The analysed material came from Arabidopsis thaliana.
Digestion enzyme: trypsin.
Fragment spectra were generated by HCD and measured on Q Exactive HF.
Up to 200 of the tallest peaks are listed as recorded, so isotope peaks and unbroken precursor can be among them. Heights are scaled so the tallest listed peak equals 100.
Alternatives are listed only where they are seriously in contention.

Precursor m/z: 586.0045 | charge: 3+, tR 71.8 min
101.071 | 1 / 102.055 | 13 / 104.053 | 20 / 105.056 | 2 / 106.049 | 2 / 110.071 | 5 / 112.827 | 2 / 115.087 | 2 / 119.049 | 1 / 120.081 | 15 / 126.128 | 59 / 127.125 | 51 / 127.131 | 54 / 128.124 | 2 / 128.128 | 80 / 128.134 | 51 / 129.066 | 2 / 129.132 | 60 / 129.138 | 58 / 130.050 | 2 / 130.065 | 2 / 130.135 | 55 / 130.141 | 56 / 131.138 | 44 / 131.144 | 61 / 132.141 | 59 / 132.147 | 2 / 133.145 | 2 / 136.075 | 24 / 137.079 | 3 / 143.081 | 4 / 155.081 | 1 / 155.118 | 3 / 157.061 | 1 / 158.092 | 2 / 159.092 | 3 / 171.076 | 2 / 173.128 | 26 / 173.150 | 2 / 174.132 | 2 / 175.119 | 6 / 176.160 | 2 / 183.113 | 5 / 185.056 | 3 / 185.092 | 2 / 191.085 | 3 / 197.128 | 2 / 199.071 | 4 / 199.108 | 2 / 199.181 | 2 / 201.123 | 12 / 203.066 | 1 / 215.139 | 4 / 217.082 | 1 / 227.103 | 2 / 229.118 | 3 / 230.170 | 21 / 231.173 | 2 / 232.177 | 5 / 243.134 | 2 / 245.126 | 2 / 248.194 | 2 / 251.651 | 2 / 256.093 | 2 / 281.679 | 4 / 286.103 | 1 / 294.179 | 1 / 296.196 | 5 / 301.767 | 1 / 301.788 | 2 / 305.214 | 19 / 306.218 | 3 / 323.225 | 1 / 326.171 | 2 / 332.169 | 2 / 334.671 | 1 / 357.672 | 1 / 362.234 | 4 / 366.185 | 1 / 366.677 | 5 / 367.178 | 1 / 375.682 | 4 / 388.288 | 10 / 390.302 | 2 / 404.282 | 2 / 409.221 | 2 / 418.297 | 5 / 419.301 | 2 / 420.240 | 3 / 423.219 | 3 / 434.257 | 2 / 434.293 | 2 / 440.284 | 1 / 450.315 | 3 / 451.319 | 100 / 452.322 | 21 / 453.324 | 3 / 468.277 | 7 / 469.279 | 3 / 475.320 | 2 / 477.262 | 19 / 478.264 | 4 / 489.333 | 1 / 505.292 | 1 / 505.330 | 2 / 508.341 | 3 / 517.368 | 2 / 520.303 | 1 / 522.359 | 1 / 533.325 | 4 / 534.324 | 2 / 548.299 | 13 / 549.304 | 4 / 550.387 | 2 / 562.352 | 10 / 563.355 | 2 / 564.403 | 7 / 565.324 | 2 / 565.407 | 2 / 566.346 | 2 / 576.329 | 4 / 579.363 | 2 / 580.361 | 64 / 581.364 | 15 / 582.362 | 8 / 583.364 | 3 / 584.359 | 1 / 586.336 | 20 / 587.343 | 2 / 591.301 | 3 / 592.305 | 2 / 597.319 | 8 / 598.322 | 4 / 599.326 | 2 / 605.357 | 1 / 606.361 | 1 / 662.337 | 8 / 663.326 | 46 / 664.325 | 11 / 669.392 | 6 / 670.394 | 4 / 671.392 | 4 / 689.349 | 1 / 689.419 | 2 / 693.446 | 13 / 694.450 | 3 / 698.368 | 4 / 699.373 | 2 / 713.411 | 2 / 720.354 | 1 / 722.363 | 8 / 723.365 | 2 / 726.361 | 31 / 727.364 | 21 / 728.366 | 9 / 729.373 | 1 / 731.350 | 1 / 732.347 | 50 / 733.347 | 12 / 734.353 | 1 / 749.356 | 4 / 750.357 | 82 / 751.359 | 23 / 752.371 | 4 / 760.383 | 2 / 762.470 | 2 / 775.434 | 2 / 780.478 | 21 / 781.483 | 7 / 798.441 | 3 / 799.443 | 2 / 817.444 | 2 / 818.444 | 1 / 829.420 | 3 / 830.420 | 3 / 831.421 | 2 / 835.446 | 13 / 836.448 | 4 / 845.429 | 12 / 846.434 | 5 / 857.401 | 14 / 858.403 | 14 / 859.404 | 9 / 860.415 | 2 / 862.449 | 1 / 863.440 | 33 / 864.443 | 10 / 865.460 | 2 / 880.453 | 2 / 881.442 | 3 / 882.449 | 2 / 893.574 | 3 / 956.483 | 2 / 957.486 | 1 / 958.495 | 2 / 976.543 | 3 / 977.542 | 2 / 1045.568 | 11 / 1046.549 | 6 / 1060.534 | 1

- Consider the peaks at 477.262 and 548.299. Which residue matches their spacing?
  The residue matching the gap of 71.037 is alanine (A), residue mass 71.037.

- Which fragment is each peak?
  - y(1), 451.319
- y(2), 580.361
- y(3), 693.446
- y(4), 780.478
- b(1), 362.234
- b(2), 477.262
- b(3), 548.299
- b(4), 663.326
- b(5), 750.357
- b(6), 863.440
- y(1)-NH3, 434.293
- y(2)-H2O, 562.352
- y(2)-H2O++, 281.679
- y(4)-H2O, 762.470
- b(5)-H2O, 732.347
- b(6)-H2O, 845.429
- a(3), 520.303
- a(5), 722.363
- a(6), 835.446
- SL-CO internal, 173.128
- SL-H2O internal, 183.113
- DS-H2O internal, 185.056
- SL internal, 201.123
- DS internal, 203.066
- LE-CO internal, 215.139
- LE internal, 243.134
- imm. E, 102.055
- cleaved tag, 305.214
- reporter, 126.128
- reporter, 127.125
- reporter, 127.131
- reporter, 128.124
- reporter, 128.128
- reporter, 128.134
- reporter, 129.132
- reporter, 129.138
- reporter, 130.135
- reporter, 130.141
- reporter, 131.138
- reporter, 131.144
- reporter, 132.141
- reporter, 132.147
- reporter, 133.145
- SL-CO internal isotope, 174.132
- cleaved tag isotope, 306.218
- y(1) isotope, 452.322
- y(1) 2nd isotope, 453.324
- b(2) isotope, 478.264
- b(3) isotope, 549.304
- y(2)-H2O isotope, 563.355
- y(2) isotope, 581.364
- b(4) isotope, 664.325
- y(3) isotope, 694.450
- a(5) isotope, 723.365
- b(5)-H2O isotope, 733.347
- b(5)-H2O 2nd isotope, 734.353
- b(5) isotope, 751.359
- y(4) isotope, 781.483
- a(6) isotope, 836.448
- b(6)-H2O isotope, 846.434
- b(6) isotope, 864.443

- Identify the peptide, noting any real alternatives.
  (tmtpro)-GDADSLLSLEK(tmtpro)
Confidence: 99%
Lower-ranked matches: nothing close

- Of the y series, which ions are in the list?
  y1, y2, y3 and y4.